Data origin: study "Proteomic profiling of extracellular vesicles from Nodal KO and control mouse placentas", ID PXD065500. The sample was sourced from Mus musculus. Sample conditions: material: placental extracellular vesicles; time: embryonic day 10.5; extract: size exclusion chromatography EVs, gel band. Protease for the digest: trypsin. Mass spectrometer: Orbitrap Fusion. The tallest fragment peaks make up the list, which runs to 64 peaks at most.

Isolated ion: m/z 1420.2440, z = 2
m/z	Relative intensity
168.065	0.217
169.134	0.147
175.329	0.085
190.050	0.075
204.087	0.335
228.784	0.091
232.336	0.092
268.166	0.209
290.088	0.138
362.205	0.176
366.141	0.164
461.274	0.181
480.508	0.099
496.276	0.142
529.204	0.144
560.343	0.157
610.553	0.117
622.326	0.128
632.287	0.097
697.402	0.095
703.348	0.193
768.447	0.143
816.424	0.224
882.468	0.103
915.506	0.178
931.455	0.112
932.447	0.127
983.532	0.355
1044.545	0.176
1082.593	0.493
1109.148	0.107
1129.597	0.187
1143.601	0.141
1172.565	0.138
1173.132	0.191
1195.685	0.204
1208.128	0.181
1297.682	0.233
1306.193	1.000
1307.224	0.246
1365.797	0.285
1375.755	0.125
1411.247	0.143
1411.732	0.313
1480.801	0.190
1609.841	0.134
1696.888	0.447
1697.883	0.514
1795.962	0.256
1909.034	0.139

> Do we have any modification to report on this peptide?
Modifications to report: none.

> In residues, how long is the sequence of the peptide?
A total of 28 residues.

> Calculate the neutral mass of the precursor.
Neutral mass: 2838.473 Da; formula: (m/z − 1.00728) × 2.

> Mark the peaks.
y3+ (362.205); y4+ (461.274); y5+ (560.343); y6+ (697.402); y7+ (768.447); y8+ (882.468); y9+ (983.532); y10+ (1082.593); y11+ (1195.685); y13+ (1365.797); y14+ (1480.801); y15+ (1609.841); y16+ (1696.888); y17+ (1795.962); y18+ (1909.034); y24++ (1208.128); y26++ (1306.193); b5+ (496.276); b10+ (931.455); b11+ (1044.545); b12+ (1143.601); y26-NH3++ (1297.682); b7-H2O+ (622.326); p-H2O++ (1411.247); p-NH3++ (1411.732); int. PVA (268.166); b10+ isotope (932.447); y16+ isotope (1697.883)

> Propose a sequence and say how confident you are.
1) EVPVASGSGFIVSEDGLIVTNAHVVTNK: 99%